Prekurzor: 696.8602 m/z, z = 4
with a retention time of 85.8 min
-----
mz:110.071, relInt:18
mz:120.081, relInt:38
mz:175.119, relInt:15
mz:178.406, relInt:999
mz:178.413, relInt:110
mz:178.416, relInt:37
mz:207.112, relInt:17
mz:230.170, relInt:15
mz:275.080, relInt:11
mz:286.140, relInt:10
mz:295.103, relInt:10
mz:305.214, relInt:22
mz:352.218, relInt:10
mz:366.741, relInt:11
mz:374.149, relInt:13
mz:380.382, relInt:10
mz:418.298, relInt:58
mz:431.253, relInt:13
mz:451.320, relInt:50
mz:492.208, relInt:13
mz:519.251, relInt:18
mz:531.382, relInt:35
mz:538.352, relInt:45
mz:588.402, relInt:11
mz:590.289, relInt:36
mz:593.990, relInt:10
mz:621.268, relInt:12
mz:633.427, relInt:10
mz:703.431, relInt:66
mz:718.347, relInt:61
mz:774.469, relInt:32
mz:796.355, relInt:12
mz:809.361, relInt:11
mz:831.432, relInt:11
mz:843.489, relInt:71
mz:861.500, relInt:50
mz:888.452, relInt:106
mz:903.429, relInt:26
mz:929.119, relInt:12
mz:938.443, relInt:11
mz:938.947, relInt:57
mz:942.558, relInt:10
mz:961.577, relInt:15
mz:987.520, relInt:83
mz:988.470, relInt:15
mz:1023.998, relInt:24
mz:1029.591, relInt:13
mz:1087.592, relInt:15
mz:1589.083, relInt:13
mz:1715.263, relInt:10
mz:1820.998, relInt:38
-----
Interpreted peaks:
120.081,immonium F
175.119,y1
286.140,int. LGD
305.214,cleaved tag
374.149,int. NC[Carbamidomethyl]V
418.298,b1
492.208,int. FTEN
519.251,y4
531.382,b2
588.402,b3
590.289,y5
703.431,b4
718.347,y6
774.469,b5
831.432,y7
843.489,b6-H2O
861.500,b6
888.452,y8
942.558,b7-H2O
987.520,y9
1029.591,b8-H2O
Proposed sequence: [TMTpro]-LLGDASVSFTENC[Carbamidomethyl]VVGIQANTER
ID confidence: 99%
Formula: C112[13C]7H195N31[15N]2O41S | Error: +1.2 ppm | Share of listed intensity explained: 32% | Backbone bonds with an ion: 13 of 22 | Protein match: Fumarate hydratase, mitochondrial (FH, P07954) | Position in protein: 422-444 | Protein's organism: Homo sapiens | Measured neutral mass: 2783.412 Da | Order taken from the database: V7-V14, N20-E22

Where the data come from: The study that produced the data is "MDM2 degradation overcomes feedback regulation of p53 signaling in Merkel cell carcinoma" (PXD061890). Species: Homo sapiens. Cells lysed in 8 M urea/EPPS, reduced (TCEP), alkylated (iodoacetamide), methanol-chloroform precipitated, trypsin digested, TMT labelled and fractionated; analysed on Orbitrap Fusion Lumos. Enzymatic digestion was performed using trypsin. Peptides were fragmented with HCD and the spectra were recorded on Orbitrap Fusion Lumos.